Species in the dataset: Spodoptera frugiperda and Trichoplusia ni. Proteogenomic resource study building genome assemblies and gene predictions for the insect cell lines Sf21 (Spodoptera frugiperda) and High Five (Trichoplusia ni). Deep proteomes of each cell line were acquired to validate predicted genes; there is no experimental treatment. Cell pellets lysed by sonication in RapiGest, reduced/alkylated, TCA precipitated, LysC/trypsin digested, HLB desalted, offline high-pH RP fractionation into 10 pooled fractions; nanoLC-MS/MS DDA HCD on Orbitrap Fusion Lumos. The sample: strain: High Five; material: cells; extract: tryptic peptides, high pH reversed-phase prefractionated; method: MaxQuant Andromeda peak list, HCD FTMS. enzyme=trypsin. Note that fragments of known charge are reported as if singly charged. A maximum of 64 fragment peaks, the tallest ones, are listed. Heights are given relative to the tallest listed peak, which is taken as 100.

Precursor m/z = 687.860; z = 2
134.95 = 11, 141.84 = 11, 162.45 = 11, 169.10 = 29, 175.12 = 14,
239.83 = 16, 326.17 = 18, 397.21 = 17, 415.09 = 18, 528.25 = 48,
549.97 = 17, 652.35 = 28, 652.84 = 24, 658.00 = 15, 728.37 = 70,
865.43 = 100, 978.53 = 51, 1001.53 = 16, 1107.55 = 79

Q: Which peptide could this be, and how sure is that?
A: APVELHTVHSER (confident)

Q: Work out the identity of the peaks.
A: 175.12 [y1], 528.25 [y4], 728.37 [y6], 865.43 [y7], 978.53 [y8], 1107.55 [y9], 652.35 [y11(2+)], 169.10 [b2], 397.21 [b4], 326.17 [int. PVE]